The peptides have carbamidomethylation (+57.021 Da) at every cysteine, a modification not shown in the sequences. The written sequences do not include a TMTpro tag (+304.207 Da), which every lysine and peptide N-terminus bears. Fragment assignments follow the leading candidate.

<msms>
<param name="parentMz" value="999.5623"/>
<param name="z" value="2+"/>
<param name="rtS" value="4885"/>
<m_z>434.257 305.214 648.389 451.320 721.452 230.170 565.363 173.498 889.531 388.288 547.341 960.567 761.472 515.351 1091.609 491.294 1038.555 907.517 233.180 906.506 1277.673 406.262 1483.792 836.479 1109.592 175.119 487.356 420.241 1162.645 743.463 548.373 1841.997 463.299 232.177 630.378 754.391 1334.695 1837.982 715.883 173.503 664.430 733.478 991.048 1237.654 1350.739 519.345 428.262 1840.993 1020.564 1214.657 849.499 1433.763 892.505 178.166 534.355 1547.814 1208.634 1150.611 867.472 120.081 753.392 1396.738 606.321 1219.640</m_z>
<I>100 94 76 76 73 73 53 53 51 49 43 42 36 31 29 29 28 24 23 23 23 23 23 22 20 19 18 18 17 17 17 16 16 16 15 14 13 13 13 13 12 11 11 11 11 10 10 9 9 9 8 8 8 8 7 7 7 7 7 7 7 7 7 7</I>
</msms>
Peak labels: 451.320: y1 +K; 565.363: y2 +N; 664.430: y3 +V; 721.452: y4 +G; 836.479: y5 +D; 907.517: y6 +A; 1038.555: y7 +M; 1109.592: y8 +A; 1237.654: y9 +Q; 1350.739: y10 +L; 434.257: b1 +E; 547.341: b2 +L; 648.389: b3 +T; 761.472: b4 +L; 889.531: b5 +Q; 960.567: b6 +A; 1091.609: b7 +M; 1162.645: b8 +A; 1277.673: b9 +D; 1334.695: b10 +G; 1433.763: b11 +V; 1547.814: b12 +N; 1219.640: y9-H2O; 630.378: b3-H2O; 743.463: b4-H2O; 406.262: a1; 519.345: a2; 733.478: a4; 991.048: p-NH3^2; 305.214: intact tag
Putative IDs:
  ELTLQAMADGVNK (99%)
Mods: only the fixed ones
Matched intensity: 62%
Bonds covered: 12 of 12
Source protein: Neuroendocrine convertase 2 (Pcsk2, P28841)
Protein positions: 282-294
Protein's organism: Rattus norvegicus

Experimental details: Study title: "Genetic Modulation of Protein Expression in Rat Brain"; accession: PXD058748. Origin (species): Rattus norvegicus. Recorded for this sample: material: whole brain. Proteins were subjected to digestion with trypsin. The instrument in this experiment was Orbitrap Fusion; ions were fragmented by HCD.